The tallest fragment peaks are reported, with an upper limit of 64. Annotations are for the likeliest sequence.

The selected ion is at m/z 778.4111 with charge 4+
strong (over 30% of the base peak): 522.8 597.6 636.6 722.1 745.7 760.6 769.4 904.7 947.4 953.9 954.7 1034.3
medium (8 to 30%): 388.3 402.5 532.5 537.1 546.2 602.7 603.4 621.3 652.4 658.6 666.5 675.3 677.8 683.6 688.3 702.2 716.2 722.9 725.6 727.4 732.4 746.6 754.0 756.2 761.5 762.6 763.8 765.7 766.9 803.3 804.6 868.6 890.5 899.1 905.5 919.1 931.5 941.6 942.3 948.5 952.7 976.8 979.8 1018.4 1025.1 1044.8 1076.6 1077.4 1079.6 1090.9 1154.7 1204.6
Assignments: y4 (546.2); b3 (603.4); y11(2+) (652.4); y5 (675.3); b4 (732.4); y6 or b5 (803.3); y12(2+) (868.6); y7 (890.5); b11(2+) (904.7); y13(2+) (919.1); b6 (931.5); y8 (947.4); y8 13C (948.5); b12(2+) (953.9); y14(2+) (976.8); b13(2+) (1018.4); y15(2+) (1034.3); b7 (1044.8); y9 (1076.6); y9 13C (1077.4); y16(2+) (1090.9); y17(2+) or b16(2+) (1154.7); y10 (1204.6)
Putative peptide: (tmtpro)-GLQEAQLDDTK(tmtpro)VQEGSQEEELR
Match probability: 99%
Chemical formula: C118[13C]14H218N32[15N]4O49 | Precursor error: +4.1 ppm | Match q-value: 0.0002 | Protein: FYVE and coiled-coil domain-containing protein 1 (FYCO1, Q9BQS8) | Residues: 594-615 | Protein's organism: Homo sapiens | Precursor neutral mass: 3109.615 Da | Order not shown by the fragments: G1-Q3, A5-Q6, S16-Q17, E19-R22

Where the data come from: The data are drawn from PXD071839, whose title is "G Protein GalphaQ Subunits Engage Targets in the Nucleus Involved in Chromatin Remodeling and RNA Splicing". The sample comes from Homo sapiens. Sample conditions: strain: HEK293A; material: cells; extract: streptavidin pulldown of biotinylated proteins; multiplexed conditions: Galphaq(Q209L)-TurboID, Galphaq(wild type)-TurboID, TurboID-CaaX control. Digestion of the proteins employed trypsin. MS2 spectra: CID, acquired on Orbitrap Fusion. Fragment m/z values are accurate only to about 0.5.